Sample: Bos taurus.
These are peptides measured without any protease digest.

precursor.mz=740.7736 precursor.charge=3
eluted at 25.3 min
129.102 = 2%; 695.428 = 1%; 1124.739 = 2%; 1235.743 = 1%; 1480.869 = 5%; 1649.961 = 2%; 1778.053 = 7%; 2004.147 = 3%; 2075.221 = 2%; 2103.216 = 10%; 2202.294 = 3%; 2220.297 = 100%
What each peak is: 1124.739 b9 | 1649.961 b14 | 1778.053 b15 | 2004.147 b17 | 2103.216 b18 | 2075.221 a18 | 2220.297 prec
Proposed peptides:
#1 KRLRKAKKDAPPMEKPEVV (prob. 0.90)
PTMs: none
Error: +2.4 ppm
From protein: Small ribosomal subunit protein uS19 (RPS15, Q56K10)
Protein's organism: Bos taurus
Residues whose order the peaks leave open: K1-D9, A10-E14, P16-E17